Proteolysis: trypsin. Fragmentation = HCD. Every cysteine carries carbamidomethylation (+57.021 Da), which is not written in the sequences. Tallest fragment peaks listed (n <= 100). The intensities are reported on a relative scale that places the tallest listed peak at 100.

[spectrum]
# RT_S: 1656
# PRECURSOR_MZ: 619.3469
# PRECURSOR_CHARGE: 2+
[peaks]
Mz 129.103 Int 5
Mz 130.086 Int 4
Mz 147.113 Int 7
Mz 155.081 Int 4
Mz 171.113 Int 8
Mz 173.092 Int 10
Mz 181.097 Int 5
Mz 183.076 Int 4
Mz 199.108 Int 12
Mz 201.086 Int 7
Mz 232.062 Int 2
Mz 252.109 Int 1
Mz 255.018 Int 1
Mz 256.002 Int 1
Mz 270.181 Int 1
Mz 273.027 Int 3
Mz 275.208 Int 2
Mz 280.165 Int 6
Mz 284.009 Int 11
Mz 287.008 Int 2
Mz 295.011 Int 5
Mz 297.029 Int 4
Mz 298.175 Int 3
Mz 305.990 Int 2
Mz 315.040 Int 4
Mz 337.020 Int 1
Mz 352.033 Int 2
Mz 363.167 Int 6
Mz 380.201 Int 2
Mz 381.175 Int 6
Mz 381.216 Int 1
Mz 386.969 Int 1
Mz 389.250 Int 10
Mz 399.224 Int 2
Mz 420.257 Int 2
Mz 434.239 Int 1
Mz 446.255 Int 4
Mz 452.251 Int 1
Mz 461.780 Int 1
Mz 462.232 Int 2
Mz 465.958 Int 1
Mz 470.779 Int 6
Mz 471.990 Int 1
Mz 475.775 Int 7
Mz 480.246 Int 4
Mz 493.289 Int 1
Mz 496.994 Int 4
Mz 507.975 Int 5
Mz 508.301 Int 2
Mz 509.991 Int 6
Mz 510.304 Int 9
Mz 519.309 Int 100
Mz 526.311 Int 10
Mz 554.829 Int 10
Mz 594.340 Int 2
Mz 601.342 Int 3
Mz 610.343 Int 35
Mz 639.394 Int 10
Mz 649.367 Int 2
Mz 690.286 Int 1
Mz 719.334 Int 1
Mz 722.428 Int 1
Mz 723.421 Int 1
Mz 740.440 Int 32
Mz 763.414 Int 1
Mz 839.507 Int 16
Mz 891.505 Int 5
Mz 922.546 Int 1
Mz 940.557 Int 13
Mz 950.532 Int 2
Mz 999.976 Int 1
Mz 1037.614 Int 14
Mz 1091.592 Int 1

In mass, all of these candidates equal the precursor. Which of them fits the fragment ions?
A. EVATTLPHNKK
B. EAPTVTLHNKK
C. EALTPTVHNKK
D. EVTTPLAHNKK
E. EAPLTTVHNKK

B - EAPTVTLHNKK.

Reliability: 99%
Interpreted peaks:
m/z 129.103: y(1)-H2O
m/z 130.086: y(1)-NH3
m/z 147.113: y(1)
m/z 171.113: internal-PT-CO
m/z 173.092: a(2)
m/z 181.097: internal-PT-H2O
m/z 183.076: b(2)-H2O
m/z 199.108: internal-PT
m/z 201.086: b(2)
m/z 252.109: internal-HN
m/z 275.208: y(2)
m/z 280.165: internal-PTV-H2O
m/z 298.175: internal-PTV
m/z 380.201: internal-HNK
m/z 381.175: b(4)-H2O
m/z 389.250: y(3)
m/z 399.224: internal-PTVT
m/z 420.257: y(7)++
m/z 461.780: y(8)-H2O++
m/z 470.779: y(8)++
m/z 480.246: b(5)-H2O
m/z 493.289: internal-LHNK
m/z 508.301: y(4)-H2O
m/z 510.304: y(9)-H2O++
m/z 519.309: y(9)++
m/z 526.311: y(4)
m/z 554.829: y(10)++
m/z 610.343: p-H2O++
m/z 639.394: y(5)
m/z 649.367: internal-PTVTLH
m/z 722.428: y(6)-H2O
m/z 723.421: y(6)-NH3
m/z 740.440: y(6)
m/z 839.507: y(7)
m/z 922.546: y(8)-H2O
m/z 940.557: y(8)
m/z 1037.614: y(9)
m/z 1091.592: b(10)